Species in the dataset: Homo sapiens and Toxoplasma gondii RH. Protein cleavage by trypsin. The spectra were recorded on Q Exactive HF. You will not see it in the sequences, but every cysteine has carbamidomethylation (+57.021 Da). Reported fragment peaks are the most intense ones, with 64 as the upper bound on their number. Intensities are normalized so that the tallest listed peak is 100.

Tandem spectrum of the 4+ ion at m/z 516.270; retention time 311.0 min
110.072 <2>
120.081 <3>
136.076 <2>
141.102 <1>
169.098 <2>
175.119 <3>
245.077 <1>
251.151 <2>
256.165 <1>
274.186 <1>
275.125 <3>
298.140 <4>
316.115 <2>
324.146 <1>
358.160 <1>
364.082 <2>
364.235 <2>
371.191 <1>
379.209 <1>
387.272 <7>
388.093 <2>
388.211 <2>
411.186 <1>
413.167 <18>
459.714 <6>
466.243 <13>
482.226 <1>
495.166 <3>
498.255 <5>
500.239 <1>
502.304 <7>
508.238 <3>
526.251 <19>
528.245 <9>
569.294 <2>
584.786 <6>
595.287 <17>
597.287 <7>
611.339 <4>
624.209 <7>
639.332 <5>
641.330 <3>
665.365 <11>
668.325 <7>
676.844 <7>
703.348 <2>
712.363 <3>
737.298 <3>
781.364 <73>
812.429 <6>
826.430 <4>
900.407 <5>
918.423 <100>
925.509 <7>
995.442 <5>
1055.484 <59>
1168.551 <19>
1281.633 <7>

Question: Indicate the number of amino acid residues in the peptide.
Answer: Its length is 18 residues.

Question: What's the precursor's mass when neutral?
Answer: Applying (m/z − 1.00728) × 4 yields 2061.051 Da.

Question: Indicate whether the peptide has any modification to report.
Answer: No, none.

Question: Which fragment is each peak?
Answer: y1 175.119, y3 379.209, y4 466.243, y5 595.287, y5++ 298.140, y6 781.364, y7 918.423, y7++ 459.714, y8 1055.484, y8++ 528.245, y9 1168.551, y9++ 584.786, y10 1281.633, y10++ 641.330, y11++ 676.844, y12++ 712.363, y14++ 826.430, b5 526.251, b6 639.332, y7-H2O 900.407, y11-NH3++ 668.325, y12-H2O++ 703.348, b5-H2O 508.238, a5 498.255, a6 611.339, internal-PA-CO 141.102, internal-PA 169.098, internal-ED 245.077, internal-IH 251.151, internal-LAA 256.165, internal-HH 275.125, internal-AED 316.115, internal-HW 324.146, internal-EDL 358.160, internal-LIH 364.235, internal-DLAA 371.191, internal-IHH 388.211, internal-PAED 413.167, internal-PAEDLA 597.287, Imm-H 110.072, Imm-F 120.081

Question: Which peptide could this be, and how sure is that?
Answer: IPAEDLAALIHHWESGFR, 99%

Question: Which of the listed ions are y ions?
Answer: y1, y3, y4, y5, y6, y7, y8, y9, y10, y11, y12 and y14.

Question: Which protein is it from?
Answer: Acetyltransferase domain-containing protein (BN1205_070590, V4Z8W7, Toxoplasma gondii), residues 501 to 518.